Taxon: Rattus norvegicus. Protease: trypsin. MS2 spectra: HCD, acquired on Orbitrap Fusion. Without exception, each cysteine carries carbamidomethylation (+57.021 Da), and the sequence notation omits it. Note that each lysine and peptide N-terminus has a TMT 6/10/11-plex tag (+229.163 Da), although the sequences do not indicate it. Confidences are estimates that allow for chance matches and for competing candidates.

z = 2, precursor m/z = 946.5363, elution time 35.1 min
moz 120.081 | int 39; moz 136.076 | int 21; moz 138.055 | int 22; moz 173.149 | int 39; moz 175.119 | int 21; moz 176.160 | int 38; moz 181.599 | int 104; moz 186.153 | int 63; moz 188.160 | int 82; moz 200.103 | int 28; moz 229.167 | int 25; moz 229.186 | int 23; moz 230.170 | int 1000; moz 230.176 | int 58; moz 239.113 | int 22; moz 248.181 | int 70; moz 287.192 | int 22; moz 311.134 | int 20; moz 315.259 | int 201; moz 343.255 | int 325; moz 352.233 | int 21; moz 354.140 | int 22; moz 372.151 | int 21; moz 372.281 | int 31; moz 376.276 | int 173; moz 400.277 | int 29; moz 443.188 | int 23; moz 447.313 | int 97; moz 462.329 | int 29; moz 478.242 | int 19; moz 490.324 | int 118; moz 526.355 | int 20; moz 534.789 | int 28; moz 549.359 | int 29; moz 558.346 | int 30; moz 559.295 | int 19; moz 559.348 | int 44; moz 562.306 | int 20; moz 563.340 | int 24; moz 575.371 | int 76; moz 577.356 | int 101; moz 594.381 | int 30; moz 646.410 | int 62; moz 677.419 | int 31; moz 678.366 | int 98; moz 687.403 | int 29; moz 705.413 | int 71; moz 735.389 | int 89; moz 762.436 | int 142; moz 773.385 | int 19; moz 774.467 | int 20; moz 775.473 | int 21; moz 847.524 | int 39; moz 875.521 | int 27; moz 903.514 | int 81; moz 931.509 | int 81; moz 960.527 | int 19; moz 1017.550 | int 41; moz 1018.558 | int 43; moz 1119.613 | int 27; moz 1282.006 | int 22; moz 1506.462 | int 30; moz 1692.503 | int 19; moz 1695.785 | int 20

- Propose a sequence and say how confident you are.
  LFSQGIGGEQAQAK (confidence 0.99)

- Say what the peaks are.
  120.081 (F immonium), 200.103 (int QA), 230.170 (whole tag), 315.259 (a1), 343.255 (b1), 372.151 (int GGEQ), 376.276 (y1), 447.313 (y2), 462.329 (a2), 490.324 (b2), 549.359 (a3), 558.346 (y3-NH3), 559.348 (b3-H2O), 575.371 (y3), 577.356 (b3), 646.410 (y4), 677.419 (a4), 687.403 (b4-H2O), 705.413 (b4), 762.436 (b5), 774.467 (y5), 847.524 (a6), 875.521 (b6), 903.514 (y6), 960.527 (y7), 1017.550 (y8), 1018.558 (y8 M+1)

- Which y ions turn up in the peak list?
  y1, y2, y3, y4, y5, y6, y7 and y8.

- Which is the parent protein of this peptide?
  Conserved oligomeric Golgi complex subunit 4 (Cog4, A6IZ72), residues 572 to 585.

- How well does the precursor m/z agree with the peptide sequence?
  Referenced to the computed m/z of 946.5357, the error is +0.6 ppm.